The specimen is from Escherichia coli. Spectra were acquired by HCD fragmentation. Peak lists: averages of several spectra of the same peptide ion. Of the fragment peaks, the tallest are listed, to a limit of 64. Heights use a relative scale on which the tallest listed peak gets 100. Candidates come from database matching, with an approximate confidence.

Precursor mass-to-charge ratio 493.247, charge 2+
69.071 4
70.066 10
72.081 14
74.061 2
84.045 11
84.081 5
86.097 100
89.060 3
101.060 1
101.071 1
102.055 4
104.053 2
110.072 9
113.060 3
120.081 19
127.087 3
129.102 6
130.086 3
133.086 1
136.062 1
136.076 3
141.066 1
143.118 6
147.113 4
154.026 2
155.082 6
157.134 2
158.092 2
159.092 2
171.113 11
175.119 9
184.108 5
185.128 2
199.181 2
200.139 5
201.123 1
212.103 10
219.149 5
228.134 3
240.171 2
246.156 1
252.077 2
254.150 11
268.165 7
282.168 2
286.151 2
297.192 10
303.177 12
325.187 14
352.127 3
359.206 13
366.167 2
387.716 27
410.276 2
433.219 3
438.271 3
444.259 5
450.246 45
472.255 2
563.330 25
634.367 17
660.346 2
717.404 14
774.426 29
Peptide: IGT[Phospho]AIFGAR
Estimated probability: 0.99
Alternatives: nothing close
Modifications: phosphorylation on T3
Elemental formula: C41H69N12O14P
Intensity explained: 70%
Cleavages seen: 7 of 8
From protein: Pyridoxal phosphate homeostasis protein (yggS, P67080)
Species: Escherichia coli
Order taken from the database: I1-G2
Fragment assignments:
  86.10 imm(L/I)
  120.08 imm(F)
  143.12 a2
  157.13 int AI-CO
  158.09 y1-NH3
  171.11 b2
  175.12 y1
  185.13 int AI
  246.16 y2
  254.15 b3-H3PO4
  282.17 y5^2
  286.15 y3-NH3
  303.18 y3
  325.19 b4-H3PO4
  352.13 b3
  359.21 y7-H3PO4^2
  387.72 y8-H3PO4^2
  433.22 y4-NH3
  438.27 b5-H3PO4
  444.26 precursor-H3PO4^2
  450.25 y4
  563.33 y5
  634.37 y6
  717.40 y7-H3PO4
  774.43 y8-H3PO4